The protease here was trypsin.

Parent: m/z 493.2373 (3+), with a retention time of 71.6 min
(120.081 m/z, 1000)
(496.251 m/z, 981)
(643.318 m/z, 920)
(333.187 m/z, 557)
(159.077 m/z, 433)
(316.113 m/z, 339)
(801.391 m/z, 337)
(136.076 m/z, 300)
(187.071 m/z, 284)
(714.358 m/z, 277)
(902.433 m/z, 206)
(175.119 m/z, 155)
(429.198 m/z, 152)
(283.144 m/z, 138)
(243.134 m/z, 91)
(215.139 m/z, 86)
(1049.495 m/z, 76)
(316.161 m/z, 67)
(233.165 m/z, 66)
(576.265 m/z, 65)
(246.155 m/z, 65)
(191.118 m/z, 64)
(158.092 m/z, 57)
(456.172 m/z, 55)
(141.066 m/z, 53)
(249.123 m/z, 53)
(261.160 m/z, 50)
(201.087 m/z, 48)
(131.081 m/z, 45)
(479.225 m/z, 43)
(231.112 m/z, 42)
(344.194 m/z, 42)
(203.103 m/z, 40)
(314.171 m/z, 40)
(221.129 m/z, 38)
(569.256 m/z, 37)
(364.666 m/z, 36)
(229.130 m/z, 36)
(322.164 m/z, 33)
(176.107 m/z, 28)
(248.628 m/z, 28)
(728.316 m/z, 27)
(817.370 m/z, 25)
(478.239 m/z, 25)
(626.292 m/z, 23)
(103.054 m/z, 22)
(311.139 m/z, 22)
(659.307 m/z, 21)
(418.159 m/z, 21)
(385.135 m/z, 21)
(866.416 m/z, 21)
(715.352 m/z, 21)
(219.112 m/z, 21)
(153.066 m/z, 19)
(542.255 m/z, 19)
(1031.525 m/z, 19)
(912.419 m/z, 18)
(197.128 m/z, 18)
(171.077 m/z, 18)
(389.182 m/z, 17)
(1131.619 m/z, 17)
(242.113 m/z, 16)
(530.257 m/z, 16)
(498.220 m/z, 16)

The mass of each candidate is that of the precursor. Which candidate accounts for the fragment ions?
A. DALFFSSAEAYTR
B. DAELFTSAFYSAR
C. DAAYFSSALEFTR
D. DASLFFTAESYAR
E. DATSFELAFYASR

B, namely DAELFTSAFYSAR. b and y ion matches: 2 for A, 15 for B, 3 for C, 5 for D and 8 for E.

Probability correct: 99%
Matched peaks: 175.119 y1, 246.155 y2, 333.187 y3, 496.251 y4, 248.628 y4^2+, 643.318 y5, 322.164 y5^2+, 714.358 y6, 801.391 y7, 902.433 y8, 1049.495 y9, 187.071 b2, 316.113 b3, 429.198 b4, 576.265 b5, 158.092 y1-NH3, 229.130 y2-NH3, 316.161 y3-NH3, 478.239 y4-H2O, 479.225 y4-NH3, 626.292 y5-NH3, 659.307 b6-H2O, 817.370 b8-H2O, 159.077 a2, 191.118 int AF-CO, 201.087 int AE, 215.139 int EL-CO, 219.112 int AF, 221.129 int FT-CO, 231.112 int FT-H2O, 233.165 int LF-CO, 243.134 int EL, 249.123 int FT, 261.160 int LF, 283.144 int FY-CO, 311.139 int FY, 314.171 int AEL, 120.081 immonium F, 136.076 immonium Y